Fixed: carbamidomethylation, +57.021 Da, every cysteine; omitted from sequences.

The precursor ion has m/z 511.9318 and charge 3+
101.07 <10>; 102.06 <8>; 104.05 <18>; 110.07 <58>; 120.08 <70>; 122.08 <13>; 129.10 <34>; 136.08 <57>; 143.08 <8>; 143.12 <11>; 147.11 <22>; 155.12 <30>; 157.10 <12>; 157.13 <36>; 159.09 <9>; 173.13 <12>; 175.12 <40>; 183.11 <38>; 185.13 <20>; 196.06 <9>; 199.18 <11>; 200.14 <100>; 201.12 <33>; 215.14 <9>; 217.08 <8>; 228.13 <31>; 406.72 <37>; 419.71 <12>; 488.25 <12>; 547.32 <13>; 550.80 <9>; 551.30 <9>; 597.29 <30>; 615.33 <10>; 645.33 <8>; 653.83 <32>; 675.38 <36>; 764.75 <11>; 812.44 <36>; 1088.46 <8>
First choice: NLLSMYHQALSTR
Confidence: confident
Modifications: none | Formula: C66H108N20O20S | Theoretical neutral mass: 1532.7769 Da | Precursor error: -2.2 ppm | Intensity explained: 67% | Backbone bonds with an ion: 7 of 12 | Taxon: Mus musculus | Order not fixed by the main ion series: N1-L2, S4-M5, A9-T12
Peak identities: 200.14 (a_2+) | 110.07 (H immonium) | 136.08 (Y immonium) | 175.12 (y_1+) | 183.11 (int. LS-H2O) | 406.72 (y_7++) | 157.13 (int. AL-CO) | 675.38 (y_6+) | 812.44 (y_7+) | 201.12 (int. LS) | 653.83 (y_11++) | 228.13 (b_2+) | 597.29 (y_10++) | 185.13 (int. AL) | 104.05 (M immonium) | 547.32 (y_5+) | 488.25 (y_8++) | 173.13 (int. LS-CO) | 101.07 (Q immonium)

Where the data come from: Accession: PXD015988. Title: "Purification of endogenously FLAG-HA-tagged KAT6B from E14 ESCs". Organism(s): Mus musculus. Sample conditions: strain: E14 embryonic stem cells; material: nuclear extract; genotype: endogenous N-terminal FLAG-HA-tagged Kat6b; treatment: FLAG affinity purification, bait KAT6B; extract: anti-FLAG pull-down eluate, in-gel trypsin digest. Digestion of the proteins employed trypsin. MS instrument: Orbitrap Fusion Lumos | fragmentation: HCD.